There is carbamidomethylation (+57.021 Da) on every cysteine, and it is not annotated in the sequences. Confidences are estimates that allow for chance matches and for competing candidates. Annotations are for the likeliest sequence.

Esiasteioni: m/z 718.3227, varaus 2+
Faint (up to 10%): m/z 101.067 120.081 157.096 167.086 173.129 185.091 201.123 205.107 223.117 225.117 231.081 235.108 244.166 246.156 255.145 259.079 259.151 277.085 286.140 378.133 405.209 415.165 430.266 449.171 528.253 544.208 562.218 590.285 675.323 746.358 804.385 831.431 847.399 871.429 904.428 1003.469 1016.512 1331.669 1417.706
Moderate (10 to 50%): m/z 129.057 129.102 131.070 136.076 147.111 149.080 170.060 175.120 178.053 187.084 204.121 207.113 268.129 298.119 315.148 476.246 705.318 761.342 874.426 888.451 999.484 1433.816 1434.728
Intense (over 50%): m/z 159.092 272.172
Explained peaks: {"175.120": "y1", "272.172": "y2", "761.342": "y7", "874.426": "y8", "1003.469": "y9", "185.091": "b2", "286.140": "b3", "562.218": "b5", "255.145": "y2-17", "268.129": "b3-18", "415.165": "b4-18", "544.208": "b5-18", "157.096": "a2", "378.133": "internal TM(ox)E", "449.171": "internal ATM(ox)E"}
Rank 1: (ac)-AATM(ox)ELGSETDPR
Confidence: 99%
Elemental formula: C57H94N16O25S | Monoisotopic mass: 1434.6297 Da | Share of listed intensity explained: 30% | Bond coverage: 7 of 12 | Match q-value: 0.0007 | Protein match: DNA-directed RNA polymerases I and III subunit RPAC2 (LOC112280374, A0A2K1KU31) | Protein positions: 2-14 | Observed mass: 1434.631 Da
Likely also present: AYWQGGGQIASNGK, 2+, precursor 718.85. Ions: y1 147.111, b2 235.108, y4 405.209, y5 476.246, y9 831.431, y10 888.451, y11 1016.512

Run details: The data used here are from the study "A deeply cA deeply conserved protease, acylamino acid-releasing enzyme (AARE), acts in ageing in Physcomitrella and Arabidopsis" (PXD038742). Conditions of this sample: organism: Physcomitrella patens. The protease here was trypsin. The peptides were measured on Q Exactive.